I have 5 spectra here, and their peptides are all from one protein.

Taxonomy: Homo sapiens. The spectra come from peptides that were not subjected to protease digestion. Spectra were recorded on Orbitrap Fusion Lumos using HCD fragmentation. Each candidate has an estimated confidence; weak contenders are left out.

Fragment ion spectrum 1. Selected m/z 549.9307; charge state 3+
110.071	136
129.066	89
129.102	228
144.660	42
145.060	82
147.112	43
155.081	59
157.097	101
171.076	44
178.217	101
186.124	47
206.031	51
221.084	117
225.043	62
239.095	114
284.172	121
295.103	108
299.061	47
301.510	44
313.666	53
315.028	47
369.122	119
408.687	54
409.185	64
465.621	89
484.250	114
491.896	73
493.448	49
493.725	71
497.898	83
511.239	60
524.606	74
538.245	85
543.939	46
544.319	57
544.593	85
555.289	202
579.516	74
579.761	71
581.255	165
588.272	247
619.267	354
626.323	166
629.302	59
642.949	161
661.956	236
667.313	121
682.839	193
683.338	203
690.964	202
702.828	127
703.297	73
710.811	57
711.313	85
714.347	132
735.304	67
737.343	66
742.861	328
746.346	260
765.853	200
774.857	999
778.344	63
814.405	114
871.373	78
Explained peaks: y1 +K = 147.112, y2 +H = 284.172, y4 +AE = 484.250, y5 +A = 555.289, y6 +A = 626.323, y6++ = 313.666, y8 +ST = 814.405, y12++ = 667.313, y13++ +A = 702.828, y14++ +S = 746.346, y14+++ = 497.898, y15++ +G = 774.857, b2 +VG = 157.097, y14-CH4SO++ = 714.347, y14-H2O++ = 737.343, y15-CH4SO++ = 742.861, y15-H2O++ = 765.853, b8-H2O++ = 408.687, b11-H2O++ = 538.245, a2 = 129.102, internal GS = 145.060, internal AAEH = 409.185, H immonium = 110.071
Candidate: VGSAM[Oxidation]RSESTAAAEHK - confident

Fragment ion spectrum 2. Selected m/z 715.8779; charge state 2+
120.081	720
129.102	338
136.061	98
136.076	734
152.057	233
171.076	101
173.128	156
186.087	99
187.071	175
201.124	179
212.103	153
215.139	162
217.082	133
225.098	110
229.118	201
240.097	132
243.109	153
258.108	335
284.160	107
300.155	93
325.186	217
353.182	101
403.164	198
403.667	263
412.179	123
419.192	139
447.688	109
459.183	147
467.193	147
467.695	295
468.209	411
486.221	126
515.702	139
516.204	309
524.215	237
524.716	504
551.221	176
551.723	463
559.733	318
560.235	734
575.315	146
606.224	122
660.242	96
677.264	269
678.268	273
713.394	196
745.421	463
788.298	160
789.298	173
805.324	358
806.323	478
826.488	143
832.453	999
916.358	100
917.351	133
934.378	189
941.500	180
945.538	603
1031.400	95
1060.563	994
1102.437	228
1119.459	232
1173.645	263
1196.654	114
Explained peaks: y5 = 575.315, y7 +GL = 745.421, y8 +S = 832.453, y9 +L = 945.538, y10 +D = 1060.563, y11 +L = 1173.645, b2 +EG = 187.071, b3 +A = 258.108, b5 +LD = 486.221, b12 = 1196.654, y2-H2O = 217.082, b3-H2O = 240.097, b4-H2O = 353.182, b5-H2O = 468.209, internal ALD = 300.155
Candidate: EGALDLSGLRAIDT - confident

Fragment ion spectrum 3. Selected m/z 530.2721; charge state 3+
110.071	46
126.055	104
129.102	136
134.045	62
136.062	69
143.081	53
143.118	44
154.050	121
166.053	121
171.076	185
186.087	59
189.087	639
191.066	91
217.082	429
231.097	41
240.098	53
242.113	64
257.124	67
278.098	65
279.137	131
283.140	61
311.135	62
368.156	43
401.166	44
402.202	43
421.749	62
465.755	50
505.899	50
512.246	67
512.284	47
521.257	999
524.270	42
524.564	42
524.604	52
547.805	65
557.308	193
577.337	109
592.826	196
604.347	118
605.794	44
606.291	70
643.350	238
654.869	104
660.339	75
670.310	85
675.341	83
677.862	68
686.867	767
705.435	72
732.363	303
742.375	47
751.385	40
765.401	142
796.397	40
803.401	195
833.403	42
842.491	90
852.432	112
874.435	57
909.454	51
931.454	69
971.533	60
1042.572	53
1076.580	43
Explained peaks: y1 +M[Oxidation] = 166.053, y2 +I = 279.137, y5 +GKI = 577.337, y6 +K = 705.435, y7 +H = 842.491, y7++ = 421.749, y8 +E = 971.533, y9 +A = 1042.572, y10++ +A = 557.308, y11++ +A = 592.826, y12++ +T = 643.350, y13++ +S = 686.867, y14++ +E = 751.385, b2 +SE = 217.082, y13-CH4SO++ = 654.869, y13-H2O++ = 677.862, y14-H2O++ = 742.375, a2 = 189.087, p-H2O+++ = 524.270, internal AA = 143.081, H immonium = 110.071, p-H2O+++ iso1 = 524.604
Candidate: SESTAAAEHKGKIIM[Oxidation] - confident

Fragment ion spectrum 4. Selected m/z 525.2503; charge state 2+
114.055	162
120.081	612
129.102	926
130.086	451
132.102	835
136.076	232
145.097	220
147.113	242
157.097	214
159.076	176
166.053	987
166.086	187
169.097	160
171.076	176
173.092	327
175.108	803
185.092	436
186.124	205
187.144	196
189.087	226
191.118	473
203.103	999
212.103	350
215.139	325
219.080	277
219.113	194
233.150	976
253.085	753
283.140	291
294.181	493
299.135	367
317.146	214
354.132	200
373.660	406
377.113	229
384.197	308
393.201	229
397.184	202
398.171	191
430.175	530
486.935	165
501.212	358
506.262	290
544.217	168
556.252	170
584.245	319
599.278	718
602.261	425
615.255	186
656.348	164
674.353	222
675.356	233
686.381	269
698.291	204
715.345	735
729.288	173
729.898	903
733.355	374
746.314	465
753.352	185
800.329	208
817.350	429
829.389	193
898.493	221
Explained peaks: y1 +I = 132.102, y2 +T = 233.150, y7 = 733.355, b2 +TT = 203.103, b3 +N = 317.146, b6 +PNA = 599.278, b7 +M[Oxidation] = 746.314, b8 +A = 817.350, y2-H2O = 215.139, y7-H2O = 715.345, y8-H2O = 829.389, b2-H2O = 185.092, b3-H2O = 299.135, b7-NH3 = 729.288, b8-CH4SO = 753.352, b8-NH3 = 800.329, a2 = 175.108, internal PNA = 283.140, internal NPNA = 397.184, internal PNAM[Oxidation] = 430.175, internal PNAM[Oxidation]A = 501.212, internal PNAM[Oxidation]AT = 602.261
Candidate: TTNPNAM[Oxidation]ATI - confident

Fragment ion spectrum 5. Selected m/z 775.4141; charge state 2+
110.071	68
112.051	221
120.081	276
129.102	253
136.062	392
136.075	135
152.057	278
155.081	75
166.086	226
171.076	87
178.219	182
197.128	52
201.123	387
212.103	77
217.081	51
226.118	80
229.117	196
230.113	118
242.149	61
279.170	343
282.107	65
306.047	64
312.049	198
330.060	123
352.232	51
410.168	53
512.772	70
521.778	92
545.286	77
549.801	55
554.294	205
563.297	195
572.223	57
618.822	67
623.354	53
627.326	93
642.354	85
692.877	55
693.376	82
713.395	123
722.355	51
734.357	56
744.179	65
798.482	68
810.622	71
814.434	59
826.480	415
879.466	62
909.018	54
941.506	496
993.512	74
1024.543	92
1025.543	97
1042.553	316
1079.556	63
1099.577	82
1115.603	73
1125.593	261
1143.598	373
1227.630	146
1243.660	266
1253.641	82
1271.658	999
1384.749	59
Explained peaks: y1 +F = 166.086, y2 +L = 279.170, b2 +DL = 229.117, b6 = 642.354, b7 +A = 713.395, b8 +I = 826.480, b9 +D = 941.506, b10 +T = 1042.553, b10++ = 521.778, b11 +T = 1143.598, b12 +Q = 1271.658, b13 +L = 1384.749, b13++ = 692.877, b10-H2O = 1024.543, b10-H2O++ = 512.772, b11-H2O = 1125.593, b11-H2O++ = 563.297, b12-H2O = 1253.641, b12-H2O++ = 627.326, a2 = 201.123, a8 = 798.482, a11 = 1115.603, a12 = 1243.660, internal TQ-H2O = 212.103, internal DT = 217.081, internal TQ = 230.113, internal QL = 242.149, F immonium = 120.081, b13++ iso1 = 693.376, b10-H2O iso1 = 1025.543
Candidate: DLSGLRAIDTTQLF - confident

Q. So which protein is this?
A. Phosphoenolpyruvate carboxykinase [GTP], mitochondrial (PCK2, Q16822).

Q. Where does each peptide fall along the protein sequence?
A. TTNPNAMATI (360-369), VGSAMRSESTAAAEHK (474-489), SESTAAAEHKGKIIM (480-494), EGALDLSGLRAIDT (579-592), DLSGLRAIDTTQLF (583-596).

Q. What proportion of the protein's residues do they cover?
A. The protein has 640 residues and they cover 49 of them (8%).